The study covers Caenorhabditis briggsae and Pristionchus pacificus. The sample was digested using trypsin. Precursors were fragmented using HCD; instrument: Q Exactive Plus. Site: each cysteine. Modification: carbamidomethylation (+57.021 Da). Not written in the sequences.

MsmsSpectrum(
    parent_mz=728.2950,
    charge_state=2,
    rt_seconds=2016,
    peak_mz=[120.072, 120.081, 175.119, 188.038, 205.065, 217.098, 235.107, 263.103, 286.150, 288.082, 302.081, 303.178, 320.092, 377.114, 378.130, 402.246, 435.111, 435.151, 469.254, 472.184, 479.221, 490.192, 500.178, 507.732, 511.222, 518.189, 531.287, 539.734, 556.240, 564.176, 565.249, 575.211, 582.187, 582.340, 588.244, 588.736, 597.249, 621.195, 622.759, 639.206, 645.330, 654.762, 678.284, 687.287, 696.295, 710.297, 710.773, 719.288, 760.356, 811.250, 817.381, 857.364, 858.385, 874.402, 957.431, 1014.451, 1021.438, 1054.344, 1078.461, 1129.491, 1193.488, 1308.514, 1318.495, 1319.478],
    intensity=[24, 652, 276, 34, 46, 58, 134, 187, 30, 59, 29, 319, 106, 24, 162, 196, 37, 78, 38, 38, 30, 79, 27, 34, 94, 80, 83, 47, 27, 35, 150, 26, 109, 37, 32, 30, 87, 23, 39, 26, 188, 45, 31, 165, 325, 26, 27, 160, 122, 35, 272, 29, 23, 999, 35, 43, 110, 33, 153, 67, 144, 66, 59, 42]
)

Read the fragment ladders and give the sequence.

Precursor at m/z 728.2950 and 2+, hence neutral mass 1454.575 Da.

y series read C-terminus first; origin at water plus a proton (19.018):
y1 175.119: +156.101 = R
y2 303.178: +128.059 = Q
y3 402.246: +99.068 = V
y4 531.287: +129.041 = E
y5 645.330: +114.043 = N
y6 760.356: +115.026 = D
y7 817.381: +57.025 = G
y8 874.402: +57.021 = G
y9 1021.438: +147.036 = M(+15.99)
y10 1078.461: +57.023 = G
y11 1193.488: +115.027 = D
y12 1308.514: +115.026 = D
Final y -> MH+: 147.07 = F

Starting from a proton (1.007), the b series reads from the N-terminus:
b2 263.103: +262.096 = a gap that could be D + F, or M + M
b3 378.130: +115.027 = D
b4 435.151: +57.021 = G
b5 582.187: +147.036 = M(+15.99)
b6 639.206: +57.019 = G
b8 811.250: +172.044 = a gap that could be D + G
b10 1054.344: +243.094 = a gap that could be D + Q, or E + N, or G + W
From the last b ion up to MH+ less water: 383.23 = an unread stretch

Match = FDDGM(ox)GGDNEVQR, mass (calc.) = 1454.573 Da.

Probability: 0.99
Assigned peaks: y8 at 874.402, imm F at 120.081, precursor-CH4SO 2+ at 696.295, y2 at 303.178, y1 at 175.119, y7 at 817.381, y3 at 402.246, y5 at 645.330, b2 at 263.103, b3 at 378.130, precursor-H2O 2+ at 719.288, y10 at 1078.461, y11-CH4SO 2+ at 565.249, y11 at 1193.488, a2 at 235.107, y6 at 760.356, y9 at 1021.438, b5 at 582.187, internal DGM(ox) at 320.092, y9 2+ at 511.222, y11 2+ at 597.249, y4 at 531.287, b5-CH4SO at 518.189, b4 at 435.151, y11-CH4SO at 1129.491, y12 at 1308.514, internal DDG at 288.082, y10 2+ at 539.734, internal GM(ox) at 205.065, y12 2+ at 654.762, y12-CH4SO 2+ at 622.759, b8 at 811.250, b5-H2O at 564.176, y10-CH4SO 2+ at 507.732, b10 at 1054.344, y11-H2O 2+ at 588.244, y2-NH3 at 286.150, y9-CH4SO 2+ at 479.221, y11-NH3 2+ at 588.736, b6-CH4SO at 575.211, b6 at 639.206, internal DGM(ox)G at 377.114, b6-H2O at 621.195